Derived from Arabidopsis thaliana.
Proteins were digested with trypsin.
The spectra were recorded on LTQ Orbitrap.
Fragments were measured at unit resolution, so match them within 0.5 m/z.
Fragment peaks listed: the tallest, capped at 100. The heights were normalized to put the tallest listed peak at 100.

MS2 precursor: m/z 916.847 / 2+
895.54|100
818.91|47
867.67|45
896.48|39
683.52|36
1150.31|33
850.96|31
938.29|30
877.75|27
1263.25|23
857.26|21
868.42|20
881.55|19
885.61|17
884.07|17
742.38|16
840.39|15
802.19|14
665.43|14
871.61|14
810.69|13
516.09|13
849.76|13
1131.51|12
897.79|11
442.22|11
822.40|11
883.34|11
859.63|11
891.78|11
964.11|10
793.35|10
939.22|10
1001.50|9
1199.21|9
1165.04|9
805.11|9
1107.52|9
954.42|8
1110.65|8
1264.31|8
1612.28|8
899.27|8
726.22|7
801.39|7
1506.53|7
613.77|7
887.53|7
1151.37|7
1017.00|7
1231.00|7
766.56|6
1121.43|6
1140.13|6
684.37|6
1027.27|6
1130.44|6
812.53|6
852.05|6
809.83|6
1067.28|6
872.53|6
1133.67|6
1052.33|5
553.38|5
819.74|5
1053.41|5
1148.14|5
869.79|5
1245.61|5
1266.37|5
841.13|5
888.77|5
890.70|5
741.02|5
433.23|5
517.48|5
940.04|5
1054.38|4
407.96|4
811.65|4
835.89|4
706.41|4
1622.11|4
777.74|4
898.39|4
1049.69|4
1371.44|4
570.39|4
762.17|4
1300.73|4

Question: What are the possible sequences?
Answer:
- VDLNKLPDPET(ph)S(ph)DDD (almost certain, 99%)

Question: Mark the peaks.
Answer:
895.54 → b8
867.67 → prec-H3PO4²⁺
896.48 → b8 isotope
683.52 → b6
1150.31 → y9
938.29 → y7
840.39 → y7-H3PO4
665.43 → b6-H2O
442.22 → b4
939.22 → y7 isotope
1151.37 → y9 isotope
684.37 → b6 isotope
809.83 → y13²⁺
1052.33 → y9-H3PO4
553.38 → b5-NH3
841.13 → y6
433.23 → y4-H3PO4
570.39 → b5

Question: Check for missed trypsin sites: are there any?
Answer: The number of missed sites is 1: after K5.